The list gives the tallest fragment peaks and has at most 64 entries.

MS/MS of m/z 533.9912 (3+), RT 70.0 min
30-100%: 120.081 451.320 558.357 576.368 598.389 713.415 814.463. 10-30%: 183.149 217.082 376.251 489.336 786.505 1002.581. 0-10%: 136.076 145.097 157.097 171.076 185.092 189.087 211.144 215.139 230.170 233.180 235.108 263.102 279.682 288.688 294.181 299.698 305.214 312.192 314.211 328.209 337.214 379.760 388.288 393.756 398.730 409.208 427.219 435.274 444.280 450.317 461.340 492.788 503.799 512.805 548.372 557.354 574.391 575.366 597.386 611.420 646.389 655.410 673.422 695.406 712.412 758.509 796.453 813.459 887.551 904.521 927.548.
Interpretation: [TMTpro]-ALSPITDFK[TMTpro]
Confidence: 0.99
Close rivals: -
Mods: a TMTpro tag on the N-terminus and a TMTpro tag on K9
Chemical formula: C62[13C]14H124N12[15N]4O20
Theoretical neutral mass: 1598.9529 Da
Share of listed intensity explained: 88%
Cleavages seen: 8 of 8
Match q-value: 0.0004
From protein: A-type potassium channel modulatory protein DPP6 (Dpp6, Q9Z218)
Neutral mass: 1598.952 Da
Cleavage: one end was not made by the enzyme
Marked peaks:
451.320: y1
598.389: y2
299.698: y2 2+
713.415: y3
814.463: y4
927.548: y5
512.805: y6 2+
376.251: b1
489.336: b2
576.368: b3
673.422: b4
786.505: b5
887.551: b6
1002.581: b7
695.406: y3-H2O
796.453: y4-H2O
398.730: y4-H2O 2+
503.799: y6-H2O 2+
558.357: b3-H2O
655.410: b4-H2O
461.340: a2
548.372: a3
758.509: a5
157.097: int(SP-CO)
183.149: int(PI-CO)
185.092: int(SP)
189.087: int(TD-CO)
211.144: int(PI)
215.139: int(IT)
217.082: int(TD)
235.108: int(DF-CO)
263.102: int(DF)
294.181: int(PIT-H2O)
312.192: int(PIT)
427.219: int(PITD)
120.081: imm. F
305.214: tag ion

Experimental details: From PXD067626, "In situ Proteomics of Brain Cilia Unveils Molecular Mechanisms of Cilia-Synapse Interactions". Derived from Mus musculus. Sample details: extract: streptavidin-enriched biotinylated proteins; fraction: fraction 8. Peptides were generated by digestion with trypsin. Fragmentation = HCD.